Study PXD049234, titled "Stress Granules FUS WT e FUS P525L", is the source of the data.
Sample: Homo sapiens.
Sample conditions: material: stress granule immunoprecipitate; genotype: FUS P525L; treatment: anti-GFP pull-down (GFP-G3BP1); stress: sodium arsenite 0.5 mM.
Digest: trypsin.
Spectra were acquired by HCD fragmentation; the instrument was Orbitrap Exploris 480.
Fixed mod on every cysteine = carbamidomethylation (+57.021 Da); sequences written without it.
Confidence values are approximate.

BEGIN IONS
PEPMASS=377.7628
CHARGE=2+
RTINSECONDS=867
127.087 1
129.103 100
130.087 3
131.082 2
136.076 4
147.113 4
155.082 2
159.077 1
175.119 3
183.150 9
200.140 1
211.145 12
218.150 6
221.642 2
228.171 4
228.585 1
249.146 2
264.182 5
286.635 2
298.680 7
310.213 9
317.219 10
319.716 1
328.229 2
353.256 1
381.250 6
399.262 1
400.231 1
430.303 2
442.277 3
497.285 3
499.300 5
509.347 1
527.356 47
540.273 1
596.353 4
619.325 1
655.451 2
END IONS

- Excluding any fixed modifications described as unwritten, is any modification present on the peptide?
  No.

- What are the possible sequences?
  VKPIVAK
How sure: high, 99%
Other possibilities: none

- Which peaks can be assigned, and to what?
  {"147.113": "y1", "218.150": "y2", "317.219": "y3", "430.303": "y4", "527.356": "y5", "264.182": "y5^2", "655.451": "y6", "328.229": "y6^2", "228.171": "b2", "129.103": "y1-18", "130.087": "y1-17", "200.140": "y2-18", "319.716": "y6-17^2", "211.145": "b2-17", "310.213": "int PIV", "381.250": "int PIVA"}

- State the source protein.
  Stalled ribosome sensor GCN1 (GCN1, Q92616), residues 1337 to 1343.

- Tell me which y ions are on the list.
  y1, y2, y3, y4, y5 and y6.

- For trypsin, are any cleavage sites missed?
  Missed cleavages: none.